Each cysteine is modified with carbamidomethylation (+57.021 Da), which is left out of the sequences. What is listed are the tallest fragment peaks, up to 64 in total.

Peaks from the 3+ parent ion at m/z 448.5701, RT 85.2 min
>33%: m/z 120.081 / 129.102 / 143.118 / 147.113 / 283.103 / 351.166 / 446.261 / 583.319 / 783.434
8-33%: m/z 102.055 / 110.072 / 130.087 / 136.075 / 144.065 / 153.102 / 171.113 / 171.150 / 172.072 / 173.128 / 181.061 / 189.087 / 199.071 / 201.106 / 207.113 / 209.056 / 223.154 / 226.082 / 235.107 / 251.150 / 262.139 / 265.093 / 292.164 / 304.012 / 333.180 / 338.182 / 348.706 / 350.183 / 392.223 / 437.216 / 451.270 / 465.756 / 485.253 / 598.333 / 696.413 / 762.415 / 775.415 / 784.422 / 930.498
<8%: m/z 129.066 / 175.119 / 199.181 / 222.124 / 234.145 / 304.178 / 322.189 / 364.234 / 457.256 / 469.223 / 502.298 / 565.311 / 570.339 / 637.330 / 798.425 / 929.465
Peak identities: 147.113 y1 +K, 262.139 y2 +D, 333.180 y3 +A, 446.261 y4 +L, 583.319 y5 +H, 292.164 y5 2+, 348.706 y6 2+ +I, 783.434 y7 +S, 392.223 y7 2+, 930.498 y8 +F, 465.756 y8 2+, 129.102 y1-H2O, 130.087 y1-NH3, 565.311 y5-H2O, 226.082 b2-H2O, 283.103 b3-H2O, 102.055 a1, 143.118 internal GI-CO, 171.113 internal GI, 172.072 internal NG, 207.113 internal FS-CO, 223.154 internal IH-CO, 235.107 internal FS, 251.150 internal IH, 322.189 internal HLA, 338.182 internal SIH, 364.234 internal IHL, 437.216 internal HLAD, 451.270 internal SIHL, 485.253 internal FSIH, 110.072 imm. H, 120.081 imm. F
Interpretation: ENGIFSIHLADK (confidence 0.99)
Share of listed intensity explained: 67%
Cleavages seen: 8 of 11
Protein: Thioredoxin reductase (trxB_1, A0AAI8MK11)
Protein's organism: Helicobacter cinaedi
Precursor neutral mass: 1342.688 Da
Residues the ladder does not order: E1-I4

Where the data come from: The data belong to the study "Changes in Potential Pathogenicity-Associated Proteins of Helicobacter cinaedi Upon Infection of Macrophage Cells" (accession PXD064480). Sample origin: Helicobacter cinaedi CCUG 18818 = ATCC BAA-847. Sample details: strain: ATCC BAA-847. Digestion of the proteins employed trypsin. Data were collected on Q Exactive HF.